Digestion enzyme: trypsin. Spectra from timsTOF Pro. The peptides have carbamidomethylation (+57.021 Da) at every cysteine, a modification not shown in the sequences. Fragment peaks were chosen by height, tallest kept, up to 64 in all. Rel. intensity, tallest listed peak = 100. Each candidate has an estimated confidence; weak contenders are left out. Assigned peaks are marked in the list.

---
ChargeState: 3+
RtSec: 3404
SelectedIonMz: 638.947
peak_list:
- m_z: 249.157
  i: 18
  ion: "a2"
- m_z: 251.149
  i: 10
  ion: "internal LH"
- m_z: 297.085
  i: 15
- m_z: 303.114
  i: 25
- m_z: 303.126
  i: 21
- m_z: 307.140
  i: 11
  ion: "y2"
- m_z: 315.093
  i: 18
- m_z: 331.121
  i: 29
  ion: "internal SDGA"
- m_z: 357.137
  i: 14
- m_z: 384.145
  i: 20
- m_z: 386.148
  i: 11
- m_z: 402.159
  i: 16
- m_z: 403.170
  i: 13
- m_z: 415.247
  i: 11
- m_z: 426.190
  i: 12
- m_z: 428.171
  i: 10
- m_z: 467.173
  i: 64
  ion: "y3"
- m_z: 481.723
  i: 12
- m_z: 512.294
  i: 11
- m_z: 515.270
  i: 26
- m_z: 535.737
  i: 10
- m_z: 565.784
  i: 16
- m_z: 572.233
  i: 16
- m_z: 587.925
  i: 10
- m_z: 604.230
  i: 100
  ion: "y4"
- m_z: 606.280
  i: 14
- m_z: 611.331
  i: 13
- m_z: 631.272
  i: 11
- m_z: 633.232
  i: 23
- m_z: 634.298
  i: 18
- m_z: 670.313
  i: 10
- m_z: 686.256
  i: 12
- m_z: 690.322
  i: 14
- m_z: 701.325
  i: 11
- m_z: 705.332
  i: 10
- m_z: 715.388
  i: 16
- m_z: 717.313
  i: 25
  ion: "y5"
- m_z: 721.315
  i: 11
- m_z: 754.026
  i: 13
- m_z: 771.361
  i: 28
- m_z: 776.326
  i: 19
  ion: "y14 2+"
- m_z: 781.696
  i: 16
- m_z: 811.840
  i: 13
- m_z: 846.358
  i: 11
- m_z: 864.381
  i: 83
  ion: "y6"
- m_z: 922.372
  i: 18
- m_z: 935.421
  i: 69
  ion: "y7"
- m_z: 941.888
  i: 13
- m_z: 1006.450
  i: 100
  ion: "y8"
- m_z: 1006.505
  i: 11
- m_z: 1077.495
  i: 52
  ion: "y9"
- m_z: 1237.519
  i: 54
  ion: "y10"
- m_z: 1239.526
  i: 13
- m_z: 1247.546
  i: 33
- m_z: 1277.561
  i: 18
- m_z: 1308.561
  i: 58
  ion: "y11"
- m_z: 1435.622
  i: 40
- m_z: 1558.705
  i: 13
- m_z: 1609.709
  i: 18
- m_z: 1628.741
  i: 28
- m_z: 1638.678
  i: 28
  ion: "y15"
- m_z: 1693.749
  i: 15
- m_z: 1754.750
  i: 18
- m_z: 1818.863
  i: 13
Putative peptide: YISDGAACAAAFLHCCK 0.99
Chemical formula: C81H123N23O25S3
Monoisotopic mass: 1913.8223 Da
Intensity explained: 48%
Cleavages seen: 12 of 16
Stretches of unproven order: Y1-I2, D4-A6, C16-K17